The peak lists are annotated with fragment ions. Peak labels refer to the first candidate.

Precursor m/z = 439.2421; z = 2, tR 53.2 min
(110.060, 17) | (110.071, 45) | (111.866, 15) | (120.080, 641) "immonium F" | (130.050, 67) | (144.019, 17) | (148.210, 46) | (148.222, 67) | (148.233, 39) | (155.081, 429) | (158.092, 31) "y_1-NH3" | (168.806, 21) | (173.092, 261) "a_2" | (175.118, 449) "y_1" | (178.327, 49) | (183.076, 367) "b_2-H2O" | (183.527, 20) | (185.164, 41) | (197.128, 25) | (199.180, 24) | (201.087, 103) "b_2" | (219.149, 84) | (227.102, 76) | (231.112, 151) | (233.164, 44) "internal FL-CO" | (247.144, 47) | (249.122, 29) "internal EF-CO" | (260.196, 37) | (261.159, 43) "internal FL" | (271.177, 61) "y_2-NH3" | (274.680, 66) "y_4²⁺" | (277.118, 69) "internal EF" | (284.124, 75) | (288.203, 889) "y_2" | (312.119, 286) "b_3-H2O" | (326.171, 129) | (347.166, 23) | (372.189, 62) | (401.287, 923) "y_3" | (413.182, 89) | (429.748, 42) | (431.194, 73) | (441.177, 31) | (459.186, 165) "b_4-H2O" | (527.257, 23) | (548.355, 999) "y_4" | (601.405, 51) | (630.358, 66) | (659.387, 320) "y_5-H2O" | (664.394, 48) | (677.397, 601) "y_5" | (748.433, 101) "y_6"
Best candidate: EAEFLLR (firm, 99%)
Mods: none
Mass error: -1.0 ppm
Share of listed intensity explained: 76%
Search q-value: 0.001
Observed mass: 876.470 Da

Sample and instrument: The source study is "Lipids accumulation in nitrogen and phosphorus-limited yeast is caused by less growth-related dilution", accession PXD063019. Species listed for the study: Yarrowia lipolytica and Rhodotorula toruloides. The sample: strain: IFO0880; material: cells; method: label-free data-dependent acquisition, Orbitrap Fusion Lumos. The digesting enzyme was trypsin. Fragmentation type: HCD.